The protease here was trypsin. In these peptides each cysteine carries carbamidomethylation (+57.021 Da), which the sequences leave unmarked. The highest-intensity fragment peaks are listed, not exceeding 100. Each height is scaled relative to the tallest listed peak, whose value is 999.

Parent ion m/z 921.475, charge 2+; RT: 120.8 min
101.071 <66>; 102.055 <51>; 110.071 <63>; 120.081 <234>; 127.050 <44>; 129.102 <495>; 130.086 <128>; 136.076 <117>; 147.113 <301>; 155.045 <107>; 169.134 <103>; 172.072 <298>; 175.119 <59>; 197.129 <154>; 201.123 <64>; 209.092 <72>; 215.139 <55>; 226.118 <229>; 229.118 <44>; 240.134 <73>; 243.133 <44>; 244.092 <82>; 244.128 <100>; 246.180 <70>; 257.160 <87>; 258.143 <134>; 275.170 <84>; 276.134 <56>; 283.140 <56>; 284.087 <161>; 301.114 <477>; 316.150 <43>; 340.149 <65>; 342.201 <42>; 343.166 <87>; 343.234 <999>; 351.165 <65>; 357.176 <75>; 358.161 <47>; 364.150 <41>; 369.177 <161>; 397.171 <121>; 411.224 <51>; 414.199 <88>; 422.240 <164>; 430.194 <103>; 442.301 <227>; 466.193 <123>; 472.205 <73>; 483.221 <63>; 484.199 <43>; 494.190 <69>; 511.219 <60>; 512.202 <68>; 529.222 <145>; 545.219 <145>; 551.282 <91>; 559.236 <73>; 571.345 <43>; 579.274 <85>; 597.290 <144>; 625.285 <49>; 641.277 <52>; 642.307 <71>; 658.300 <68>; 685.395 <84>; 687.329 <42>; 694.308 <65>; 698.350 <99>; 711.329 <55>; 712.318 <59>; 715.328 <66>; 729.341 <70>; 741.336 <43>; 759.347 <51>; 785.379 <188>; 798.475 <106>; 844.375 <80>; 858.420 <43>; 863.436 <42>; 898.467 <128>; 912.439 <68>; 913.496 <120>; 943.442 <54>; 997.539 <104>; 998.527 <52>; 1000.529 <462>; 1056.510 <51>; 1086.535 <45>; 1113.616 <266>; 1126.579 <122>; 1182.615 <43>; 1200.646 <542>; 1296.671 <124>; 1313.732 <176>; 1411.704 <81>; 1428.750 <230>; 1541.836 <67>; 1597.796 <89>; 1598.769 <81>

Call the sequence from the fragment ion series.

Converting the precursor at m/z 921.475 (2+) to neutral mass gives 1840.935 Da.

y series, read from the C-terminus, starting from water plus a proton (19.018):
y1 147.113: +128.095 = K
y2 246.180: +99.067 = V
y3 343.234: +97.054 = P
y4 442.301: +99.067 = V
y5 571.345: +129.044 = E
y6 685.395: +114.050 = N
y7 798.475: +113.080 = L/I
y8 913.496: +115.021 = D
y9 1000.529: +87.033 = S
y10 1113.616: +113.087 = L/I
y11 1200.646: +87.030 = S
y12 1313.732: +113.086 = L/I
y13 1428.750: +115.018 = D
y14 1541.836: +113.086 = L/I
Delta mass, final y ion to intact peptide (MH+): 300.11 = a gap that could be H + Y, or N + W

b ladder from the N-terminus, baseline proton = 1.007:
b2 172.072: +171.065 = a gap that could be G + N
b3 301.114: +129.042 = E
b4 414.199: +113.085 = L/I
b5 529.222: +115.023 = D
b6 642.307: +113.085 = L/I
b7 729.341: +87.034 = S

Partial sequence: [gap 171.065]ELDLSLSDLNEVPVK. L is written for L/I.

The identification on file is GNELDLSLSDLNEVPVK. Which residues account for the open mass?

171.065: GN, 171.064 by calculation
Calculated mass 1840.942 Da; observed 1840.935 Da.

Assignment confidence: 99%
Fragment annotation: {"102.055": "imm(E)", "129.102": "y1-H2O", "130.086": "y1-NH3", "147.113": "y1", "155.045": "b2-NH3", "169.134": "int(VP-CO)", "172.072": "b2", "197.129": "int(VP)", "201.123": "int(LS)", "215.139": "int(EL-CO)", "229.118": "int(LD)", "243.133": "int(EL)", "244.092": "int(NE)", "246.180": "y2", "284.087": "b3-NH3", "301.114": "b3", "316.150": "int(DLS)", "340.149": "int(ELD-H2O)", "342.201": "int(LDL)", "343.234": "y3", "357.176": "int(NEL)", "358.161": "int(ELD)", "397.171": "b4-NH3", "414.199": "b4", "430.194": "int(SDLN)", "442.301": "y4", "472.205": "int(NELD)", "511.219": "b5-H2O", "512.202": "b5-NH3", "529.222": "b5", "571.345": "y5", "625.285": "b6-NH3", "642.307": "b6", "685.395": "y6", "711.329": "b7-H2O", "712.318": "b7-NH3", "729.341": "b7", "798.475": "y7", "912.439": "b9-NH3", "913.496": "y8", "1000.529": "y9", "1113.616": "y10", "1200.646": "y11", "1313.732": "y12", "1428.750": "y13", "1541.836": "y14"}